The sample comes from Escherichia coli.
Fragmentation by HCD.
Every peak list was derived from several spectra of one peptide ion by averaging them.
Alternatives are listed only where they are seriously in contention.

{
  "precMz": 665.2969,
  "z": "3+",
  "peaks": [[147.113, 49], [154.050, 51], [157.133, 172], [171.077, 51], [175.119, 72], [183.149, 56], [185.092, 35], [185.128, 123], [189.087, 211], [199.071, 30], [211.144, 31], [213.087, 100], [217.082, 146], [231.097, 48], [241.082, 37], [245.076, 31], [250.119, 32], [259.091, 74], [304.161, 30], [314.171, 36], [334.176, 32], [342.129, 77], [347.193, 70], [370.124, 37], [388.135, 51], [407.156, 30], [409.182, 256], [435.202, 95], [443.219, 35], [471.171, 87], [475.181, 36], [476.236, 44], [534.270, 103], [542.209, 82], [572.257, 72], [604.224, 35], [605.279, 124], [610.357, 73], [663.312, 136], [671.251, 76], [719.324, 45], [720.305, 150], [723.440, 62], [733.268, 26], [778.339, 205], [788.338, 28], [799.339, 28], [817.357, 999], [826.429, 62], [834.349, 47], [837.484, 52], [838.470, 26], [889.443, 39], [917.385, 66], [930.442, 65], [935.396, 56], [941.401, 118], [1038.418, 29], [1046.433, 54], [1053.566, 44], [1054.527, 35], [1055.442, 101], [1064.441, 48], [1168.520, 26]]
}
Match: ALEEEFDTEIPDEEAEK
Match confidence: almost certain, 99%
Molecular formula: C85H128N18O37; Share of listed intensity explained: 69%; Source protein: Acyl carrier protein (acpP, P0A6A8); Position in protein: 46-62; Taxon: Escherichia coli
Marked peaks:
mz,ion
147.11,y_1
157.13,a_2
183.15,IP-CO internal
185.09,PD-CO internal
185.13,b_2
189.09,DT-CO internal
199.07,DT-H2O internal
211.14,IP internal
213.09,PD internal
217.08,DT internal
231.10,TE internal
241.08,EE-H2O internal
245.08,DE internal
259.09,EE internal
314.17,b_3
342.13,PDE internal
347.19,y_3
370.12,EEE-H2O internal
388.14,EEE internal
409.18,y_7(2+)
471.17,PDEE internal
476.24,y_4
542.21,PDEEA internal
572.26,b_5
605.28,y_5
671.25,PDEEAE internal
719.32,b_6
720.31,y_6
799.34,y_7-H2O
817.36,y_7
834.35,b_7
917.39,b_8-H2O
930.44,y_8
935.40,b_8
1046.43,b_9-H2O
1064.44,b_9